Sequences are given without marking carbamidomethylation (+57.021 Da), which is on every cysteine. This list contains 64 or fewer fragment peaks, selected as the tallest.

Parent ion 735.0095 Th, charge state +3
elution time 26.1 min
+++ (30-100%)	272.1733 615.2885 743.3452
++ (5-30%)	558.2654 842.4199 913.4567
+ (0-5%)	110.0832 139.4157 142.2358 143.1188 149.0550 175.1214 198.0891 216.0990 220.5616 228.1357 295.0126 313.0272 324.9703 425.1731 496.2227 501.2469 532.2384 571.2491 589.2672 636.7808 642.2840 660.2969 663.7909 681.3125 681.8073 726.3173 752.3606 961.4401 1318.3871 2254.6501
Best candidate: ASSTGGAGASVDGGSQAVQGGGGDPR
Chance of being right: 90%
Next best: -
Elemental formula: C85H139N31O38; Error: +7.7 ppm; Share of listed intensity explained: 86%; Bond coverage: 12 of 25; Source protein: Nuclear factor erythroid 2-related factor 3 (NFE2L3, Q9Y4A8); Precursor neutral mass: 2202.007 Da; Order not fixed by the main ion series: A1-A7, S10-D12, G13-Q16, G22-D24
Fragment ions: {"y1": 175.1214, "int(SQ-H2O)": 198.0891, "int(SQ)": 216.0990, "int(VQ)": 228.1357, "y2": 272.1733, "y5": 501.2469, "b7": 532.2384, "y6": 558.2654, "b8-H2O": 571.2491, "b8": 589.2672, "y7": 615.2885, "b9-H2O": 642.2840, "b9": 660.2969, "y8-NH3": 726.3173, "y8": 743.3452, "y9": 842.4199, "y10": 913.4567, "b12": 961.4401}

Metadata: Sample organism: Homo sapiens. Fragmentation type: HCD.